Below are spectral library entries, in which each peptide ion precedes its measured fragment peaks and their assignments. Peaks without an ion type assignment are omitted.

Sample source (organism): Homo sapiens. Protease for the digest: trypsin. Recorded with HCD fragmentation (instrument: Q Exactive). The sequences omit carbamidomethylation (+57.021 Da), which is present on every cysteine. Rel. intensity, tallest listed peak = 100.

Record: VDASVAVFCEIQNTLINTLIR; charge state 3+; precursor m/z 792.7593
• m/z: 175.119, y: 19, ion: y1
• m/z: 187.108, y: 11, ion: a2
• m/z: 215.103, y: 25, ion: b2
• m/z: 242.150, y: 4, ion: int. IQ
• m/z: 258.145, y: 12, ion: a3
• m/z: 286.140, y: 18, ion: b3
• m/z: 288.203, y: 14, ion: y2
• m/z: 290.081, y: 20, ion: int. CE
• m/z: 308.106, y: 12, ion: int. FC
• m/z: 311.172, y: 3, ion: int. NTL-H2O
• m/z: 329.182, y: 11, ion: int. NTL
• m/z: 355.162, y: 40, ion: b4-H2O
• m/z: 357.215, y: 5, ion: int. SVAV
• m/z: 373.172, y: 14, ion: b4
• m/z: 401.287, y: 6, ion: y3
• m/z: 403.166, y: 9, ion: int. CEI
• m/z: 437.150, y: 32, ion: int. FCE
• m/z: 454.232, y: 22, ion: b5-H2O
• m/z: 502.338, y: 14, ion: y4
• m/z: 515.284, y: 4, ion: a6
• m/z: 525.267, y: 24, ion: b6-H2O
• m/z: 543.278, y: 21, ion: b6
• m/z: 550.233, y: 11, ion: int. FCEI
• m/z: 584.353, y: 10, ion: y10-H2O^2
• m/z: 599.355, y: 4, ion: y5-NH3
• m/z: 616.379, y: 56, ion: y5
• m/z: 624.338, y: 11, ion: b7-H2O
• m/z: 642.347, y: 14, ion: b7
• m/z: 729.462, y: 100, ion: y6
• m/z: 785.425, y: 4, ion: y13-H2O^2
• m/z: 785.922, y: 4, ion: y13-NH3^2
• m/z: 842.547, y: 54, ion: y7
• m/z: 925.580, y: 5, ion: y8-H2O
• m/z: 943.593, y: 27, ion: y8
• m/z: 1039.624, y: 10, ion: y9-H2O
• m/z: 1040.608, y: 13, ion: y9-NH3
• m/z: 1057.637, y: 56, ion: y9
• m/z: 1167.692, y: 13, ion: y10-H2O
• m/z: 1168.693, y: 18, ion: y10-H2O+i
• m/z: 1185.701, y: 51, ion: y10
Confidence: 0.99

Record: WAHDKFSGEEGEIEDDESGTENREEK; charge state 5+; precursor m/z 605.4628
• m/z: 217.082, y: 10, ion: int. ES
• m/z: 227.066, y: 8, ion: int. ED-H2O
• m/z: 231.061, y: 10, ion: int. DD
• m/z: 245.077, y: 12, ion: int. ED
• m/z: 258.146, y: 14, ion: y2-H2O
• m/z: 276.155, y: 16, ion: y2
• m/z: 316.113, y: 8, ion: int. GEE
• m/z: 342.094, y: 10, ion: int. EDD-H2O
• m/z: 360.104, y: 9, ion: int. EDD
• m/z: 395.184, y: 9, ion: b3
• m/z: 481.731, y: 24, ion: y8^2
• m/z: 516.243, y: 6, ion: y9-H2O^2
• m/z: 516.740, y: 7, ion: y9-H2O^2+i
• m/z: 525.247, y: 58, ion: y9^2
• m/z: 529.737, y: 7, ion: b9^2
• m/z: 580.763, y: 30, ion: y10-H2O^2
• m/z: 589.768, y: 39, ion: y10^2
• m/z: 594.259, y: 14, ion: b10^2
• m/z: 613.759, y: 7, ion: b11-H2O^2
• m/z: 614.262, y: 10, ion: b11-NH3^2
• m/z: 622.770, y: 27, ion: b11^2
• m/z: 647.281, y: 32, ion: y11^2
• m/z: 675.343, y: 12, ion: y5
• m/z: 678.287, y: 19, ion: b12-H2O^2
• m/z: 687.292, y: 100, ion: b12^2
• m/z: 695.790, y: 9, ion: y12-H2O^2
• m/z: 704.795, y: 87, ion: y12^2
• m/z: 734.832, y: 6, ion: b13-H2O^2
• m/z: 735.329, y: 7, ion: b13-H2O^2+i
• m/z: 743.832, y: 17, ion: b13^2
• m/z: 760.309, y: 39, ion: y13-H2O^2
• m/z: 769.317, y: 53, ion: y13^2
• m/z: 786.370, y: 6, ion: y6-H2O
• m/z: 804.385, y: 9, ion: y6
• m/z: 905.427, y: 8, ion: y7
• m/z: 962.456, y: 13, ion: y8
• m/z: 1049.483, y: 18, ion: y9
• m/z: 1058.470, y: 7, ion: b9
• m/z: 1187.510, y: 6, ion: b10
• m/z: 1373.564, y: 9, ion: b12
Confidence: 0.99

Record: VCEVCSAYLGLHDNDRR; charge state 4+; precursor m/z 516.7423
• m/z: 175.119, y: 100, ion: y1
• m/z: 260.105, y: 24, ion: b2
• m/z: 308.172, y: 50, ion: int. GLH
• m/z: 331.220, y: 39, ion: y2
• m/z: 389.148, y: 47, ion: b3
• m/z: 398.178, y: 14, ion: y6-NH3^2
• m/z: 406.691, y: 19, ion: y6^2
• m/z: 421.257, y: 23, ion: int. LGLH
• m/z: 488.217, y: 16, ion: b4
• m/z: 491.745, y: 93, ion: y8^2
• m/z: 548.287, y: 58, ion: y9^2
• m/z: 621.311, y: 13, ion: y10-NH3^2
• m/z: 629.819, y: 53, ion: y10^2
• m/z: 665.335, y: 21, ion: y11^2
• m/z: 708.854, y: 30, ion: y12^2
• m/z: 788.869, y: 18, ion: y13^2
Confidence: 0.99

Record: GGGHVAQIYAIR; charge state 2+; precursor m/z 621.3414
• m/z: 86.098, y: 11, ion: immonium L/I
• m/z: 101.072, y: 3, ion: immonium Q
• m/z: 110.072, y: 50, ion: immonium H
• m/z: 115.051, y: 2, ion: b2
• m/z: 136.076, y: 8, ion: immonium Y
• m/z: 158.092, y: 3, ion: y1-NH3
• m/z: 167.093, y: 12, ion: int. GH-CO
• m/z: 175.119, y: 27, ion: y1
• m/z: 195.088, y: 12, ion: int. GH
• m/z: 200.103, y: 4, ion: int. AQ
• m/z: 209.140, y: 11, ion: int. HV-CO
• m/z: 237.135, y: 9, ion: int. HV
• m/z: 252.109, y: 5, ion: int. GGH
• m/z: 271.176, y: 4, ion: y2-NH3
• m/z: 281.136, y: 62, ion: a4
• m/z: 288.203, y: 4, ion: y2
• m/z: 291.121, y: 2, ion: b4-H2O
• m/z: 294.156, y: 4, ion: int. GHV
• m/z: 309.130, y: 76, ion: b4
• m/z: 313.187, y: 2, ion: int. AQI
• m/z: 342.213, y: 3, ion: y3-NH3
• m/z: 348.192, y: 2, ion: int. IYA
• m/z: 359.240, y: 8, ion: y3
• m/z: 380.204, y: 51, ion: a5
• m/z: 390.188, y: 2, ion: b5-H2O
• m/z: 408.199, y: 39, ion: b5
• m/z: 451.241, y: 8, ion: a6
• m/z: 476.254, y: 2, ion: int. AQIY
• m/z: 479.236, y: 13, ion: b6
• m/z: 505.278, y: 3, ion: y4-NH3
• m/z: 522.304, y: 17, ion: y4
• m/z: 535.809, y: 12, ion: y9^2
• m/z: 564.321, y: 3, ion: y10^2
• m/z: 607.294, y: 6, ion: b7
• m/z: 612.336, y: 4, ion: precursor-H2O^2
• m/z: 612.832, y: 4, ion: precursor-NH3^2
• m/z: 635.387, y: 15, ion: y5
• m/z: 720.378, y: 5, ion: b8
• m/z: 746.422, y: 3, ion: y6-NH3
• m/z: 763.445, y: 25, ion: y6
• m/z: 817.456, y: 3, ion: y7-NH3
• m/z: 834.483, y: 100, ion: y7
• m/z: 933.551, y: 48, ion: y8
• m/z: 954.480, y: 2, ion: b10
Confidence: 0.99